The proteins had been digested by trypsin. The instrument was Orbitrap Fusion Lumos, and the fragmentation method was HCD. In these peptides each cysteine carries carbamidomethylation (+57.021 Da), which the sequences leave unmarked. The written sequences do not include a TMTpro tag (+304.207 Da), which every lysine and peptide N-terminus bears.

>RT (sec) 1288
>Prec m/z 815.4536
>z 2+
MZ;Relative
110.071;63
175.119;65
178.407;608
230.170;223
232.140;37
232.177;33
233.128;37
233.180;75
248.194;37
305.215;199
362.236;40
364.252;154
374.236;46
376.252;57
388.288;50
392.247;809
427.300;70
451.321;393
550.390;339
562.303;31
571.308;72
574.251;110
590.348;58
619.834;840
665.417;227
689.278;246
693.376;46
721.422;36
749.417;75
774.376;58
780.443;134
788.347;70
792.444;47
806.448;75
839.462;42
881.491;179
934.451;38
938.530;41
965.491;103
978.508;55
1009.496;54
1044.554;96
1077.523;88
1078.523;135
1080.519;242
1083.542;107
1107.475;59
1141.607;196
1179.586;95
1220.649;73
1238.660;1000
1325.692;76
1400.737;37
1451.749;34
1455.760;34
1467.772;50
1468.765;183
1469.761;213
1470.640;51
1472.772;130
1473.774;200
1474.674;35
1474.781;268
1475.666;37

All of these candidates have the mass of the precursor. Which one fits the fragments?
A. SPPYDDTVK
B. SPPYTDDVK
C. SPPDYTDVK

Candidate B, SPPYTDDVK.

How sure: 99%
Identified fragments: y8 1238.660; y8(2+) 619.834; b1 392.247; y1 451.321; y2 550.390; int. PPYTDD 689.278; b7 1080.519; y3 665.417; tag ion 305.215; y7 1141.607; y5 881.491; a1 364.252; y4 780.443; int. PPYTD 574.251; b6 965.491; y6 1044.554; b8 1179.586; b4 749.417; precursor-H2O(2+) 806.448; y8-H2O 1220.649; y7(2+) 571.308; a4 721.422; y7-H2O(2+) 562.303